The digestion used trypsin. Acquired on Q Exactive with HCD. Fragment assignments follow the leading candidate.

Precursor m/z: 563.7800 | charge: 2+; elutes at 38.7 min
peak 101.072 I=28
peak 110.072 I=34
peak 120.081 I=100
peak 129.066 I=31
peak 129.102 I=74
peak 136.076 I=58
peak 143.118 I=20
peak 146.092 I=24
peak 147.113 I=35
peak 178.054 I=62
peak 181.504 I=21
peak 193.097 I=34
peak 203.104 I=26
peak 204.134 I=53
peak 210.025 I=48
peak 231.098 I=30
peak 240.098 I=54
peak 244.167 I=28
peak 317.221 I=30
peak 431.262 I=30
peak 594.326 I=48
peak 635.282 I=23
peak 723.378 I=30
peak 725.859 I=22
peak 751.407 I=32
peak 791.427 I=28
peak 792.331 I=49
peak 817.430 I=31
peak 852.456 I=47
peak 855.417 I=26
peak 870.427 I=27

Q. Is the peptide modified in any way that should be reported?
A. None.

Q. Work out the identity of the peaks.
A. 101.072 a1, 120.081 imm F, 129.102 y1-18, 136.076 imm Y, 147.113 y1, 204.134 y2, 240.098 b2-17, 317.221 y3, 431.262 y4, 594.326 y5, 723.378 y6, 792.331 b6-18

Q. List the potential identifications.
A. QQFEYNIGK
Confidence: confident

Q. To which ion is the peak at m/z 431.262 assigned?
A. For m/z 431.262, the assignment is y4: the last 4 residues (NIGK), charge 1+.

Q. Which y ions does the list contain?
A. y1, y2, y3, y4, y5 and y6.